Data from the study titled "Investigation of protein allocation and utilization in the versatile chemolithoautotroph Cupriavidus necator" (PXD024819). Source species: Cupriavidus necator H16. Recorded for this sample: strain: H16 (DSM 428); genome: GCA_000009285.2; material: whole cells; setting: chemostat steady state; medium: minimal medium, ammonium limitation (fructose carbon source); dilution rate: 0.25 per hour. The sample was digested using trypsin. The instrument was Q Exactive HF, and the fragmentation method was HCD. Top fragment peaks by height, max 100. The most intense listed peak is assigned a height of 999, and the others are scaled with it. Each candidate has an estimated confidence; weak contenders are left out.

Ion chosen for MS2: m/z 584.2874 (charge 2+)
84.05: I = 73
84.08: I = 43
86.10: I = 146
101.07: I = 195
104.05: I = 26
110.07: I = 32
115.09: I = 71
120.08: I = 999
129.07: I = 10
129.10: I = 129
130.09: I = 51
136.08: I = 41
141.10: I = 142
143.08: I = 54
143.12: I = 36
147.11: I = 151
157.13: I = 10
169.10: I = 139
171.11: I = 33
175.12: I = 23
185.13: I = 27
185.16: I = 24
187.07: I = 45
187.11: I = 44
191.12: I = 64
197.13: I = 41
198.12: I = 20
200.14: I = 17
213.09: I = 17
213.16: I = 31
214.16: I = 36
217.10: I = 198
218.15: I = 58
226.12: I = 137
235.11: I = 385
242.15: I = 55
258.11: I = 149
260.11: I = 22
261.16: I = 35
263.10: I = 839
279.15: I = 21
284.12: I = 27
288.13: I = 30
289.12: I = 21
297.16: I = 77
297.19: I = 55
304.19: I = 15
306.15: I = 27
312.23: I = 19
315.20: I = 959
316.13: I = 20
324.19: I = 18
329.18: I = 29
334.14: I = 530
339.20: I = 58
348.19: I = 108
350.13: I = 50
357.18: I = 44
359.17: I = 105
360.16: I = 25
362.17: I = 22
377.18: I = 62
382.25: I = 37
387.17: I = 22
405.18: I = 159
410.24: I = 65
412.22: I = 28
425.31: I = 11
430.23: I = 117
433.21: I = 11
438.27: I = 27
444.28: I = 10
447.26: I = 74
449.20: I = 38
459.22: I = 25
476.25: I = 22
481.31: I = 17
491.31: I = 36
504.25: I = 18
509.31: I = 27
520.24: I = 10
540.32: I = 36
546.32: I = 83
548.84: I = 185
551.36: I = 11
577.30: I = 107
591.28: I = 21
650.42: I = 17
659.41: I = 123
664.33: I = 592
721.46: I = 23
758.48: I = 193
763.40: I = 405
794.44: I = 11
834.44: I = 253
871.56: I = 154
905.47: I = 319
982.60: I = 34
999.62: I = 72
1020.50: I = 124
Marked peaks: 147.11: y1 +K | 218.15: y2 +A | 315.20: y3 +P | 430.23: y4 +D | 577.30: y5 +F | 664.33: y6 +S | 763.40: y7 +V | 834.44: y8 +A | 905.47: y9 +A | 1020.50: y10 +D | 263.10: b2 +FD | 334.14: b3 +A | 405.18: b4 +A | 504.25: b5 +V | 591.28: b6 +S | 129.10: y1-H2O | 130.09: y1-NH3 | 200.14: y2-H2O | 297.19: y3-H2O | 412.22: y4-H2O | 316.13: b3-H2O | 387.17: b4-H2O | 235.11: a2 | 306.15: a3 | 377.18: a4 | 476.25: a5 | 115.09: AA-CO internal | 143.08: AA internal | 143.12: AV-CO internal | 171.11: AV internal | 187.07: DA internal | 187.11: VS internal | 213.09: DP internal | 242.15: AAV internal | 258.11: DAA internal | 284.12: DPA internal | 329.18: AAVS internal | 350.13: SFD internal | 357.18: DAAV internal | 360.16: FDP internal | 449.20: VSFD internal | 84.08: imm K-NH3 | 120.08: imm F
Likeliest peptide: FDAAVSFDPAK
Estimated probability: 0.99
Modified residues: none; Elemental formula: C54H78N12O17; Calculated mass: 1166.5608 Da; Error: -0.5 ppm; Bond coverage: 10 of 10; Neutral mass: 1166.560 Da; Residues whose order the peaks leave open: none
Likely also present: APQIVLVVSNK [z=2] - 169.10: b2 | 261.16: y2 | 297.16: b3 | 348.19: y3 | 410.24: b4 | 447.26: y4 | 509.31: b5 | 546.32: y5 | 659.41: y6 | 721.46: b7 | 758.48: y7 | 871.56: y8 | 999.62: y9